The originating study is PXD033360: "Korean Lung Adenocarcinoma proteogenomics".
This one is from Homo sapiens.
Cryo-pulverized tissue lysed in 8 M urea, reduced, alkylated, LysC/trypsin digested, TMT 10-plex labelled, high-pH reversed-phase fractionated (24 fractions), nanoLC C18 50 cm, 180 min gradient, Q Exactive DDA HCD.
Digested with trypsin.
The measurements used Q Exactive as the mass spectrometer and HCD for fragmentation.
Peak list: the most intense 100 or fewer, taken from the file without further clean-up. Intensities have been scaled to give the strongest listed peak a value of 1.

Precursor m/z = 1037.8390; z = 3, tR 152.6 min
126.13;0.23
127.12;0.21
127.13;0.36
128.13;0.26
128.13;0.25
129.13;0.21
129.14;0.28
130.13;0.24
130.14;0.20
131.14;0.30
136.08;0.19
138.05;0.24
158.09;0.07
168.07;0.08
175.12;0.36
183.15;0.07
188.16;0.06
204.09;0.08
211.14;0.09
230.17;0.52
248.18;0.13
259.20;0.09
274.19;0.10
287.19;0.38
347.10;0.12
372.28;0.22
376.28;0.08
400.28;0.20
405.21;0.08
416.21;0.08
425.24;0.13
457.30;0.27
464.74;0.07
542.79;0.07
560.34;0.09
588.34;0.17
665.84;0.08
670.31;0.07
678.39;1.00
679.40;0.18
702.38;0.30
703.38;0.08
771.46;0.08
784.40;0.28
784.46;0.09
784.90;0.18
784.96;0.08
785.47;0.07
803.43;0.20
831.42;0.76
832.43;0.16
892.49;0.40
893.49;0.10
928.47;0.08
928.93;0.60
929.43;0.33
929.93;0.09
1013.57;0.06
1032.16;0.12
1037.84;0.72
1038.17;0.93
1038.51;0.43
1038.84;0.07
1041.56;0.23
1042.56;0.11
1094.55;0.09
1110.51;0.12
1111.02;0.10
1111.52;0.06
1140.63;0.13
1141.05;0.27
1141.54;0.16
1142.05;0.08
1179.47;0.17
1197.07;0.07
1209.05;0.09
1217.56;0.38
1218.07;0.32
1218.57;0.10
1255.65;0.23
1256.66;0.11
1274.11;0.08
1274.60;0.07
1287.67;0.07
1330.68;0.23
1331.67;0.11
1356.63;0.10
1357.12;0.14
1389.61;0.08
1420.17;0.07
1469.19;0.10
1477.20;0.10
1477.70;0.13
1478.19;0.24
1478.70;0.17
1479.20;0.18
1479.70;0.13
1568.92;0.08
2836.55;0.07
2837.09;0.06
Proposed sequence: (+229.16)-GIGMNEPLVDC(+57.02)EGYPRSDVDLYQVR
Chance of being right: 99%
Modified residues: a TMT 6/10/11-plex tag on the N-terminus and carbamidomethylation on C11 | Formula: C131[13C]4H212N35[15N]O44S2 | Monoisotopic mass: 3110.5004 Da | Matched intensity: 84% | Cleavages seen: 17 of 24 | From protein: 26S proteasome non-ATPase regulatory subunit 9 (PSMD9, O00233) | Protein positions: 49-73 | Organism: Homo sapiens | Residues whose order the peaks leave open: C11-E12, G13-R16, S17-D18, V19-D20, Y22-Q23
Identified fragments:
126.13  reporter
127.12  reporter
127.13  reporter
128.13  reporter
128.13  reporter
129.13  reporter
129.14  reporter
130.13  reporter
130.14  reporter
131.14  reporter
136.08  Y immonium
158.09  y(1)-NH3+
175.12  y(1)+
183.15  internal PL-CO
211.14  internal PL
230.17  cleaved tag
259.20  a(1)+
274.19  y(2)+
287.19  b(1)+
347.10  internal C(+57.02)EG
372.28  a(2)+
400.28  b(2)+
405.21  internal LYQ
425.24  internal PLVD
457.30  b(3)+
560.34  a(4)+
588.34  b(4)+
665.84  y(11)-NH3++
670.31  internal PRSDVD
678.39  y(5)+
679.40  y(5)+ 13C
702.38  b(5)+
703.38  b(5)+ 13C
784.40  y(13)++
784.90  y(13)++ 13C
803.43  a(6)+
831.42  b(6)+
832.43  b(6)+ 13C
892.49  y(7)+
893.49  y(7)+ 13C
928.47  b(7)+
928.93  y(15)++
929.43  y(15)++ 13C
929.93  y(15)++ 13C2
1013.57  a(8)+
1032.16  parent-NH3+++
1037.84  parent+++
1038.17  parent+++ 13C
1038.51  parent+++ 13C2
1038.84  parent+++ 13C3
1041.56  b(8)+
1042.56  b(8)+ 13C
1094.55  y(9)+
1110.51  b(18)++
1111.02  b(18)++ 13C
1111.52  b(18)++ 13C2
1140.63  b(9)+
1141.05  y(19)++
1197.07  y(20)-NH3++
1209.05  b(20)-NH3++
1217.56  b(20)++
1218.07  b(20)++ 13C
1218.57  b(20)++ 13C2
1255.65  b(10)+
1256.66  b(10)+ 13C
1274.11  b(21)++
1274.60  b(21)++ 13C
1330.68  y(11)-NH3+
1331.67  y(11)-NH3+ 13C
1356.63  y(23)++
1357.12  y(23)++ 13C
1469.19  b(24)++